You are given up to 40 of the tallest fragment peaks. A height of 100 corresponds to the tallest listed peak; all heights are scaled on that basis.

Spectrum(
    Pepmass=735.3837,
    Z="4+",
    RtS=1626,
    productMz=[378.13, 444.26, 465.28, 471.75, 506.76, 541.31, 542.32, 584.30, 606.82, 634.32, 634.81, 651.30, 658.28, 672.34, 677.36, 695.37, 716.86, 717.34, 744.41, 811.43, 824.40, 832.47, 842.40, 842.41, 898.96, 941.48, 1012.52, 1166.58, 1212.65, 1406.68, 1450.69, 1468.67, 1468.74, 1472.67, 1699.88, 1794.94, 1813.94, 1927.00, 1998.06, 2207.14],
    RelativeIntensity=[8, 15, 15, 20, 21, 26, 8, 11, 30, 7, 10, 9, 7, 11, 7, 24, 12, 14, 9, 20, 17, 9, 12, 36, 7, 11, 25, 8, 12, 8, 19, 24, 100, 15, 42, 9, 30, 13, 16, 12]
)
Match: HTLITEM[Oxidation]VALNPDFKPPADYKPPATR
Reliability: probable, 90%
Mods: oxidation on M7; Precursor mass error: -0.1 ppm; Bond coverage: 12 of 25; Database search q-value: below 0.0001; Protein: Splicing factor 1 (Sf1, Q64213); Organism: Mus musculus; Neutral mass: 2937.506 Da; Stretches of unproven order: H1-I4, T5-E6, P12-D13, F14-K15, P16-D19, Y20-K21, P23-R26
Peak identities:
m/z 444.26: y4
m/z 465.28: b4
m/z 506.76: b9^2
m/z 541.31: y5
m/z 606.82: y11^2
m/z 672.34: internal-PPADYK
m/z 677.36: b6-H2O
m/z 695.37: b6
m/z 744.41: y13^2
m/z 824.40: b7-H2O
m/z 832.47: y7
m/z 842.41: b7
m/z 898.96: y16-NH3^2
m/z 941.48: b8
m/z 1012.52: b9
m/z 1212.65: y11
m/z 1699.88: y15
m/z 1813.94: y16
m/z 1927.00: y17
m/z 1998.06: y18

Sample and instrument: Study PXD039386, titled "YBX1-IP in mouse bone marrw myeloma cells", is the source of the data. Sample source (organism): Mus musculus. Sample details: material: bone marrow myeloma cells; treatment: immunoprecipitation with anti-YBX1 antibody; extract: YBX1 immunoprecipitate, in-gel trypsin digest. The proteins underwent trypsin digestion. Fragmentation by CID; spectra measured on Q Exactive HF.